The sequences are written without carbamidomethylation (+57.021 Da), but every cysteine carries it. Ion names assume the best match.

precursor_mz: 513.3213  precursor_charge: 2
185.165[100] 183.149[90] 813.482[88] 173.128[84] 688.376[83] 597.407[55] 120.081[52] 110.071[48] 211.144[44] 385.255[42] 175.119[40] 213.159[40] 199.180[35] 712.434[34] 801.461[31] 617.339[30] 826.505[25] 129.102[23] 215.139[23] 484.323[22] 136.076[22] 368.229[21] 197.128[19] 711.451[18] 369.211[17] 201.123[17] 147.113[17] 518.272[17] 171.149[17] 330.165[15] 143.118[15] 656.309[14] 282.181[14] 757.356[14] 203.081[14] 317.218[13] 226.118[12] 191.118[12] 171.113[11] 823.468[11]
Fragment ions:
175.119: y1+
185.165: a2+
213.159: b2+
330.165: internal-LTD
368.229: y3-NH3+
385.255: y3+
484.323: y4+
597.407: y5+
712.434: y6+
813.482: y7+
Match: VLTDLVPIR 0.99
Elemental formula: C47H84N12O13 | Intensity explained: 35% | Bond coverage: 6 of 8 | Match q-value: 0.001 | Observed mass: 1024.628 Da | Termini: one end was not made by the enzyme | Order not shown by the fragments: V1-L2, P7-I8

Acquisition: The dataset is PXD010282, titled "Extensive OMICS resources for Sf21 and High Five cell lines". Species listed for the study: Spodoptera frugiperda and Trichoplusia ni. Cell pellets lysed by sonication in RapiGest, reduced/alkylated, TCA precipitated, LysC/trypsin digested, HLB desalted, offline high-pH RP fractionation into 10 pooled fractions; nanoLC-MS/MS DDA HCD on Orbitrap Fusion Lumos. Sample conditions: strain: Sf21; material: cells; extract: tryptic peptides, high pH reversed-phase prefractionated; method: MaxQuant Andromeda peak list, HCD FTMS. The digesting enzyme was trypsin. Multiply charged fragments may be listed at their singly charged m/z, since the data were charge-deconvoluted.